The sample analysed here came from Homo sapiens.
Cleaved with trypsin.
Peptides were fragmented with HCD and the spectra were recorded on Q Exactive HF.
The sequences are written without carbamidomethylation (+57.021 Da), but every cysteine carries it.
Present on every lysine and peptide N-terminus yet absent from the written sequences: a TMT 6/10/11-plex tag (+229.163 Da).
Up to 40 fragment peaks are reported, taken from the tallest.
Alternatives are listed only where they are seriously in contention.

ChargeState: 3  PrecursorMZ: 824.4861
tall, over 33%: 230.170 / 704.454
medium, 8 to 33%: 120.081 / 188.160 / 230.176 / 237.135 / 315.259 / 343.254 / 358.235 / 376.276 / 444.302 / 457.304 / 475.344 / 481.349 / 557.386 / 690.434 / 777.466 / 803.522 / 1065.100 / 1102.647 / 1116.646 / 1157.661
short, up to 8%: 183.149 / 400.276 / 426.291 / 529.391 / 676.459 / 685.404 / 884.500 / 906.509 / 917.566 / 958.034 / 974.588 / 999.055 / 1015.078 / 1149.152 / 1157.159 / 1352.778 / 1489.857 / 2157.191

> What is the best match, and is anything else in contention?
LTLFVNGQPRPLESSQVK, 99%

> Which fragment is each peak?
120.08 imm(F), 230.17 intact tag, 315.26 a1, 343.25 b1, 376.28 y1, 426.29 b2-H2O, 444.30 b2, 475.34 y2, 529.39 a3, 557.39 b3, 676.46 a4, 685.40 y10++, 690.43 y4, 704.45 b4, 777.47 y5, 803.52 b5, 884.50 y14++, 906.51 y6, 917.57 b6, 958.03 y15++, 974.59 b7, 999.06 b16++, 1065.10 y17++, 1102.65 b8, 1116.65 y8, 1352.78 y10-NH3

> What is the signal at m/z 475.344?
What appears at m/z 475.344 is y2, namely the last 2 residues (VK), charge 1+.

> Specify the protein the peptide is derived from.
Protein TFG (TFG, Q92734), residues 86 to 103.